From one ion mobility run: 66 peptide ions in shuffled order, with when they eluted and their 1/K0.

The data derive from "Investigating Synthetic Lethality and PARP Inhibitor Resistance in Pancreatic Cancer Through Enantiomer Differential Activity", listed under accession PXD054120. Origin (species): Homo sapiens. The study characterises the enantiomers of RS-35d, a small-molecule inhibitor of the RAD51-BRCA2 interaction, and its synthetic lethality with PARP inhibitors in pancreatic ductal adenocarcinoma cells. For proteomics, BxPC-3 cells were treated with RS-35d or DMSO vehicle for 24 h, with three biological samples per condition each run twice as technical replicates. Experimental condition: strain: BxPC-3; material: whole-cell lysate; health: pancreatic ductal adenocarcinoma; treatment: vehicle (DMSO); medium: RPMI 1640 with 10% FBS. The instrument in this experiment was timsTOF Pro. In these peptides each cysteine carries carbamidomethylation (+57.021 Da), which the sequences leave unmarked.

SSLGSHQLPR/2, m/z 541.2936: 15.5 min, 1/K0 0.897
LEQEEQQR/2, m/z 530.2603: 10.5 min, 1/K0 0.845
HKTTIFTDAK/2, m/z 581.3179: 12.3 min, 1/K0 0.925
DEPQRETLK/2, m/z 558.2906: 7.5 min, 1/K0 0.851
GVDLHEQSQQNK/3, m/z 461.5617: 7.6 min, 1/K0 0.733
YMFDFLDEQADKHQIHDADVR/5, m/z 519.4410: 37.1 min, 1/K0 0.844
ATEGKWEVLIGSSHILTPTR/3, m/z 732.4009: 38.4 min, 1/K0 0.993
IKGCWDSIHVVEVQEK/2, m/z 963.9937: 29.7 min, 1/K0 1.202
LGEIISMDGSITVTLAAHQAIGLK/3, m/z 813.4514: 58.2 min, 1/K0 1.092
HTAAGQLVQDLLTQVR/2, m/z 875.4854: 45.5 min, 1/K0 1.114
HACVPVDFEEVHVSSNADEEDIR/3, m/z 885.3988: 33.1 min, 1/K0 1.005
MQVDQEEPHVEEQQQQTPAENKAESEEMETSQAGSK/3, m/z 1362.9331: 24.4 min, 1/K0 1.111
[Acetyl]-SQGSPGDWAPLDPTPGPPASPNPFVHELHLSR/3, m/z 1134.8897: 47.7 min, 1/K0 1.067
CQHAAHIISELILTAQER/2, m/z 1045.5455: 38.6 min, 1/K0 1.205
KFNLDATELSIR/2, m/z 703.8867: 34.8 min, 1/K0 0.999
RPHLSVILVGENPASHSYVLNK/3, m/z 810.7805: 31.9 min, 1/K0 1.048
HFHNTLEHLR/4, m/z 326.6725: 14.6 min, 1/K0 0.694
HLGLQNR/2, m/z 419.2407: 7.6 min, 1/K0 0.783
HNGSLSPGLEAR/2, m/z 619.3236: 16.9 min, 1/K0 0.920
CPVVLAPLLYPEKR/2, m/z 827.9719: 40.0 min, 1/K0 1.136
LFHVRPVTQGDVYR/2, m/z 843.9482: 25.5 min, 1/K0 1.109
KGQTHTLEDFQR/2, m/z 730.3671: 15.7 min, 1/K0 0.992
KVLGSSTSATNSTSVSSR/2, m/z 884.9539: 14.9 min, 1/K0 1.074
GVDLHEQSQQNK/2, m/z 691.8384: 7.5 min, 1/K0 0.953
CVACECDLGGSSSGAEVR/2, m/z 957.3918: 23.3 min, 1/K0 1.101
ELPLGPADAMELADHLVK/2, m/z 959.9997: 51.6 min, 1/K0 1.187
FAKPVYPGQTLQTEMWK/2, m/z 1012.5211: 36.0 min, 1/K0 1.201
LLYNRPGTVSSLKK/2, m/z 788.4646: 19.8 min, 1/K0 1.054
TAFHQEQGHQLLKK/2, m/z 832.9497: 13.5 min, 1/K0 1.095
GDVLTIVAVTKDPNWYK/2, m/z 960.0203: 43.0 min, 1/K0 1.232
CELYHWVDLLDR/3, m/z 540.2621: 45.8 min, 1/K0 0.855
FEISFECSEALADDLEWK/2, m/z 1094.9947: 58.7 min, 1/K0 1.219
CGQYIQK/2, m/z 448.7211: 11.3 min, 1/K0 0.799
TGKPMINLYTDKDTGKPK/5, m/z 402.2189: 19.3 min, 1/K0 0.755
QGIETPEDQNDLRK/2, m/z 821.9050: 19.6 min, 1/K0 1.023
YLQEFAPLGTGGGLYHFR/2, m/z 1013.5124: 42.9 min, 1/K0 1.233
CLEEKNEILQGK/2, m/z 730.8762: 20.9 min, 1/K0 1.031
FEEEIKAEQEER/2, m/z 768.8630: 19.8 min, 1/K0 1.057
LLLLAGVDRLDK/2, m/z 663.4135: 39.1 min, 1/K0 1.033
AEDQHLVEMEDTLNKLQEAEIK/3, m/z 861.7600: 42.8 min, 1/K0 1.048
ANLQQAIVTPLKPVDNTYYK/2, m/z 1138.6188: 37.1 min, 1/K0 1.253
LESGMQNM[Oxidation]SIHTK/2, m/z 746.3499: 15.8 min, 1/K0 1.040
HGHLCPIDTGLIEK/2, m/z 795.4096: 26.1 min, 1/K0 1.056
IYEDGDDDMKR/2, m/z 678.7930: 15.6 min, 1/K0 0.963
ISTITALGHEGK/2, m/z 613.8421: 21.7 min, 1/K0 0.967
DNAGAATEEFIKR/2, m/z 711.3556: 24.6 min, 1/K0 1.028
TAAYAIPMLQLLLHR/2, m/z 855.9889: 54.6 min, 1/K0 1.173
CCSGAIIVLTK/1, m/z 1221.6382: 30.8 min, 1/K0 1.245
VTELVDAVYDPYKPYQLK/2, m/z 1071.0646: 40.4 min, 1/K0 1.282
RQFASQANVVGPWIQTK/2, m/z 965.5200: 33.2 min, 1/K0 1.166
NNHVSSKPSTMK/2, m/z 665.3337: 15.2 min, 1/K0 0.953
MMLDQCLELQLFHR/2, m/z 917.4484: 46.6 min, 1/K0 1.202
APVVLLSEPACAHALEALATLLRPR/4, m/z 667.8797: 57.3 min, 1/K0 0.945
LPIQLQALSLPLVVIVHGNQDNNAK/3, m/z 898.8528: 57.6 min, 1/K0 1.155
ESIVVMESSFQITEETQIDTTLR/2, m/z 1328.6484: 58.4 min, 1/K0 1.355
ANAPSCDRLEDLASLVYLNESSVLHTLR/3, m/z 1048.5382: 55.2 min, 1/K0 1.217
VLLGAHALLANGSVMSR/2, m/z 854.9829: 35.7 min, 1/K0 1.152
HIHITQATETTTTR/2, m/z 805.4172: 14.8 min, 1/K0 1.042
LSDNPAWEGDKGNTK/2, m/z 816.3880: 18.2 min, 1/K0 1.048
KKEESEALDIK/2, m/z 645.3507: 13.7 min, 1/K0 0.948
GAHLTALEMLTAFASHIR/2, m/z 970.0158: 53.0 min, 1/K0 1.266
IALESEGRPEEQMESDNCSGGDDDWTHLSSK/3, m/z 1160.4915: 31.9 min, 1/K0 1.046
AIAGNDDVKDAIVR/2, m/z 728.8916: 24.4 min, 1/K0 1.051
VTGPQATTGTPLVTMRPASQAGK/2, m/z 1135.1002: 27.9 min, 1/K0 1.252
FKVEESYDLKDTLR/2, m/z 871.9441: 30.7 min, 1/K0 1.101
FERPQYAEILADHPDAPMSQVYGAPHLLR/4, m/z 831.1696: 40.9 min, 1/K0 1.122